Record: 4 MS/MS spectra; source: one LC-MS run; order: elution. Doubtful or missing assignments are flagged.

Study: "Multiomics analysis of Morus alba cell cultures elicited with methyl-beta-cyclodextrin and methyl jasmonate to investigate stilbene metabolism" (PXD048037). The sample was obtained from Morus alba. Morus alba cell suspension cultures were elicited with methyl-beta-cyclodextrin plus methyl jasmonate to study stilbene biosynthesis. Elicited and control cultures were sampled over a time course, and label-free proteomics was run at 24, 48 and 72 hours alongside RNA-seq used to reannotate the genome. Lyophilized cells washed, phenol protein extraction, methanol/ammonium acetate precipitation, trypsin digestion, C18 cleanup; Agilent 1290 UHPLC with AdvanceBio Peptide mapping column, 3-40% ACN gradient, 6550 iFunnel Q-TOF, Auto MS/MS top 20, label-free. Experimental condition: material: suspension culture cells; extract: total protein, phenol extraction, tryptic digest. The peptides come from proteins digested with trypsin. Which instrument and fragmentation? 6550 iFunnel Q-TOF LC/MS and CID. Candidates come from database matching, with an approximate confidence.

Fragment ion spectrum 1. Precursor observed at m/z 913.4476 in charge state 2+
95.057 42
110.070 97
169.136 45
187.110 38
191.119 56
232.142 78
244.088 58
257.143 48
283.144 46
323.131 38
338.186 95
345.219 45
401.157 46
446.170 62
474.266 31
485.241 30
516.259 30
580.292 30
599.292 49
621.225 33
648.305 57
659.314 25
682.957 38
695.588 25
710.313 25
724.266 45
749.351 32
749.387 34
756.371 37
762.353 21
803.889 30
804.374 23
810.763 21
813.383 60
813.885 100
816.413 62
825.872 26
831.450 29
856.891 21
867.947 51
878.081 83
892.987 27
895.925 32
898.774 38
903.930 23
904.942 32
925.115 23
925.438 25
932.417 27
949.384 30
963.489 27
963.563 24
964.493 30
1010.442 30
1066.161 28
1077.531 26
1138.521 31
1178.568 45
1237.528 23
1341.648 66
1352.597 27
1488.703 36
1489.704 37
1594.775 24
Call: ISHFYTNFQVDEIGR, high
Explained intensity: 44%
Neutral mass: 1824.881 Da
Stretches of unproven order: V10-D11, G14-R15
Fragment ions:
m/z 110.070: immonium H
m/z 232.142: y2
m/z 338.186: b3
m/z 345.219: y3
m/z 474.266: y4
m/z 485.241: b4
m/z 648.305: b5
m/z 749.351: b6
m/z 804.374: y13-H2O++
m/z 813.383: y13++
m/z 813.885: y13++ 13C
m/z 816.413: y7
m/z 856.891: y14++
m/z 904.942: precursor-NH3++
m/z 963.489: y8
m/z 964.493: y8 13C
m/z 1077.531: y9
m/z 1138.521: b9
m/z 1178.568: y10
m/z 1341.648: y11
m/z 1352.597: b11
m/z 1488.703: y12
m/z 1489.704: y12 13C
m/z 1594.775: b13

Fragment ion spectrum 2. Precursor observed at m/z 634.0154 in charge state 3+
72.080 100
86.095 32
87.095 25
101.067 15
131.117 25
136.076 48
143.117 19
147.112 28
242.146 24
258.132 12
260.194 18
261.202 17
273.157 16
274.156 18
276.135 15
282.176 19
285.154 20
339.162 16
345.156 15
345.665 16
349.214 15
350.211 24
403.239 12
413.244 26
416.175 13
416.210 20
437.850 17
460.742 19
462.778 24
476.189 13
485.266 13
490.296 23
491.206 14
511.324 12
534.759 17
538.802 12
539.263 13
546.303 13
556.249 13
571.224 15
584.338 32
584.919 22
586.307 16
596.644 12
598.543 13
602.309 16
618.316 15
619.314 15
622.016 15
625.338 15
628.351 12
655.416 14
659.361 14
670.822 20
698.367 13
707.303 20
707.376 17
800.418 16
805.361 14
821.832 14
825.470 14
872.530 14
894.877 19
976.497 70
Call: LSGGVAVIQVGAQTETELK, fairly high
Explained intensity: 32%
Neutral mass: 1899.024 Da
Stretches of unproven order: L1-A6, G11-T14, T16-E17
Fragment ions:
m/z 72.080: immonium V
m/z 86.095: immonium L/I
m/z 147.112: y1
m/z 260.194: y2
m/z 285.154: int. QVG
m/z 416.210: y7-NH3++
m/z 485.266: b6
m/z 490.296: y4
m/z 584.338: b7
m/z 602.309: y11++
m/z 619.314: y5
m/z 628.351: precursor-NH3+++
m/z 825.470: b9
m/z 976.497: y9

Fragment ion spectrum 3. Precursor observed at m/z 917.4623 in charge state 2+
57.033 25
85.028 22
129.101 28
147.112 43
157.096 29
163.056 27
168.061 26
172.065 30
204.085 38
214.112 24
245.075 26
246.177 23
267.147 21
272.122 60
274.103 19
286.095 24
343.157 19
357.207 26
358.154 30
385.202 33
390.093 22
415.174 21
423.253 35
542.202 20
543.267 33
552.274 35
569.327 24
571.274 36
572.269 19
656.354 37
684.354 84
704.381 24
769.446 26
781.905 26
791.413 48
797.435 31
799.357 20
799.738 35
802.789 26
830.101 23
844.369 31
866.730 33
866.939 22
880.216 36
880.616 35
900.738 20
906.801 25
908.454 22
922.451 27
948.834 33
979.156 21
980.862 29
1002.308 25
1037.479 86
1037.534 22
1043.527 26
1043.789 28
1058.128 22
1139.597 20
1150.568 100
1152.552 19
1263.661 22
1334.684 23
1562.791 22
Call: GVDLDALLDMSTDELVK, high
Explained intensity: 43%
Neutral mass: 1832.910 Da
Stretches of unproven order: G1-V2, T12-L15
Fragment ions:
m/z 129.101: a2
m/z 147.112: y1
m/z 157.096: b2
m/z 245.075: int. DE
m/z 246.177: y2
m/z 272.122: b3
m/z 385.202: b4
m/z 571.274: b6
m/z 684.354: b7
m/z 704.381: y6
m/z 769.446: a8
m/z 781.905: y14++
m/z 791.413: y7
m/z 797.435: b8
m/z 908.454: precursor-H2O++
m/z 922.451: y8
m/z 1037.479: y9
m/z 1043.527: b10
m/z 1150.568: y10
m/z 1263.661: y11
m/z 1334.684: y12
m/z 1562.791: y14

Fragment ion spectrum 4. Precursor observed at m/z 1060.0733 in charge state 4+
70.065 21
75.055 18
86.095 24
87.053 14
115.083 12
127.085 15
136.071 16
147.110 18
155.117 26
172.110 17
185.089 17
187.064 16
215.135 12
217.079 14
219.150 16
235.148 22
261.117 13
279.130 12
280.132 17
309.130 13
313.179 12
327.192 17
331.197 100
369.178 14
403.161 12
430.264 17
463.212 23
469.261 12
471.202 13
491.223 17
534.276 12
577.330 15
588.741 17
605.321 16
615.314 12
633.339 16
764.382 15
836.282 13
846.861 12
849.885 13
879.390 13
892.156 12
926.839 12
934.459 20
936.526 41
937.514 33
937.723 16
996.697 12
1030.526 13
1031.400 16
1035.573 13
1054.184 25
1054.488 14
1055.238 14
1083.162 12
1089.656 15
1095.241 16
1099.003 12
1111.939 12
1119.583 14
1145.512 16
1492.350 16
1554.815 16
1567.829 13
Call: GISEFVVMAADTEPREILLHLPLLAEDKNVPYVFVPSK, low
Neutral mass: 4236.264 Da
Fragment ions:
m/z 70.065: immonium P
m/z 86.095: immonium L/I
m/z 87.053: immonium N
m/z 147.110: y1
m/z 313.179: y3-H2O
m/z 331.197: y3
m/z 369.178: b4-H2O
m/z 430.264: y4
m/z 463.212: int. SEFV
m/z 577.330: y5
m/z 615.314: b6-H2O
m/z 934.459: b9
m/z 936.526: y8
m/z 1035.573: y9